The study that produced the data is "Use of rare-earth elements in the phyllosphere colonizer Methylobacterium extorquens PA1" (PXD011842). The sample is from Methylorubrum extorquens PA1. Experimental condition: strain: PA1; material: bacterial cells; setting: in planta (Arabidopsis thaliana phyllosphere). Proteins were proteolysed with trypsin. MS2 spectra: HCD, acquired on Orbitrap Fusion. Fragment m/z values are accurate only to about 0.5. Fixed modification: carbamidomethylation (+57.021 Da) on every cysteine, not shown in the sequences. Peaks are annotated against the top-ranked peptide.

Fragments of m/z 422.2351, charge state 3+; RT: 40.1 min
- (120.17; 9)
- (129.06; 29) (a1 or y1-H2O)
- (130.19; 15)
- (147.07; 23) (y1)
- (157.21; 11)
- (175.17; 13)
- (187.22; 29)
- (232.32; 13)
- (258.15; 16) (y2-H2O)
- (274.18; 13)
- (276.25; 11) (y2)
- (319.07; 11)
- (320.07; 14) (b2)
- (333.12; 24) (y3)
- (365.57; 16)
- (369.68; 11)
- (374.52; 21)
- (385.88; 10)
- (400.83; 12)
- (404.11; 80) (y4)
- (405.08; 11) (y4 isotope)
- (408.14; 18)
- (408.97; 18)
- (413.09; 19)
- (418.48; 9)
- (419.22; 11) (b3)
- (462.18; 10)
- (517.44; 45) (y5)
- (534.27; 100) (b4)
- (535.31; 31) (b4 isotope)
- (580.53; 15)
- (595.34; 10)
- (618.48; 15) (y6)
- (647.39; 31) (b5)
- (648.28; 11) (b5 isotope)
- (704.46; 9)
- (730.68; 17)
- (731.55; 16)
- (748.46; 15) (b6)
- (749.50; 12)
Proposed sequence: RYVDLTIAGEK
Match confidence: almost certain
PTMs: none; Calculated mass: 1263.6823 Da; Error: +0.9 ppm; Bond coverage: 9 of 10; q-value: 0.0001; Observed mass: 1263.683 Da; Residues whose order the peaks leave open: R1-Y2